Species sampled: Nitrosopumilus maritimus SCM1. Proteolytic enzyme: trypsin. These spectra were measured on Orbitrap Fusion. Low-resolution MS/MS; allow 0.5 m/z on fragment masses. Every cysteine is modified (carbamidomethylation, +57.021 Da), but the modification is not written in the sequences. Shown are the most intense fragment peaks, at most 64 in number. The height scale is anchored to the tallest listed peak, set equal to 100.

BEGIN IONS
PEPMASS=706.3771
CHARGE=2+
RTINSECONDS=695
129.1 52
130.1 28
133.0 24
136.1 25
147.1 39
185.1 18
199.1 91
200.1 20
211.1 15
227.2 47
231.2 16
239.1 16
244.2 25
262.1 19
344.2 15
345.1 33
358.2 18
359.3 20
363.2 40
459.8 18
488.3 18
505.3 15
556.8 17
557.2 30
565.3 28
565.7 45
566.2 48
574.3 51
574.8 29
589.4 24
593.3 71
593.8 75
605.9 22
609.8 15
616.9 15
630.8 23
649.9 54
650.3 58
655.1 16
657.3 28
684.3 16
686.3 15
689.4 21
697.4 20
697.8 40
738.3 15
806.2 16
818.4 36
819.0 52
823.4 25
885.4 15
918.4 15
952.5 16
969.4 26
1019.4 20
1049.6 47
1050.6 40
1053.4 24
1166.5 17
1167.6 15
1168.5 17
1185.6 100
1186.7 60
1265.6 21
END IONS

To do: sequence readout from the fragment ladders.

The precursor ion (m/z 706.3771, charge 2+) has a neutral mass of 1410.740 Da.

y series, C-terminal end first, starting from the mass of water plus a proton (19.018):
y1 147.1: +128.1 = K/Q
y3 359.3: +212.2 = a gap (could be D + P, or L/I + V, in either order)
y4 488.3: +129.0 = E
y5 589.4: +101.1 = T
y 969.4: +380.0 = a stretch that the mass alone does not identify
y 1185.6: +216.2 = a gap (could be D + T, or E + S, in either order)
Gap between the last y ion and the whole peptide (MH+): 226.1 = a gap (could be E + P, or L/I + L/I, in either order)

b series, read from the N-terminus, beginning at a proton (1.007):
b2 227.2: +226.2 = a gap (could be E + P, or L/I + L/I, in either order)
b 557.2: +330.0 = a stretch that the mass alone does not identify
b 686.3: +129.1 = E
b 823.4: +137.1 = H
b 1053.4: +230.0 = a gap (could be D + D, or E + T, or M + V, in either order)
b 1166.5: +113.1 = L/I
b 1265.6: +99.1 = V
From the last b ion to the whole peptide (MH+ - H2O): 128.1 = K/Q

b 557.2 plus y 969.4 differs from the neutral mass plus two protons by 113.8 = N

What the steps support is {226.2}{216.2}NEHTELV(K/Q); they leave the rest open. L is written for L/I.

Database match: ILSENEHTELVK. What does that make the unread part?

The gap of 226.2 is IL, calculated 226.168.
The gap of 216.2 is SE, calculated 216.075.
Total: 1410.735 Da calculated, 1410.740 Da from the precursor.

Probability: 99%
Peak assignments:
147.1,y1
359.3,y3
488.3,y4
589.4,y5
969.4,y8
1185.6,y10
593.3,y10 2+
650.3,y11 2+
227.2,b2
557.2,b5
686.3,b6
823.4,b7
1053.4,b9
1166.5,b10
1265.6,b11
129.1,y1-H2O
952.5,y8-NH3
1168.5,y10-NH3
806.2,b7-NH3
199.1,a2
697.8,prec-H2O 2+
1167.6,b10 M+1
1186.7,y10 M+1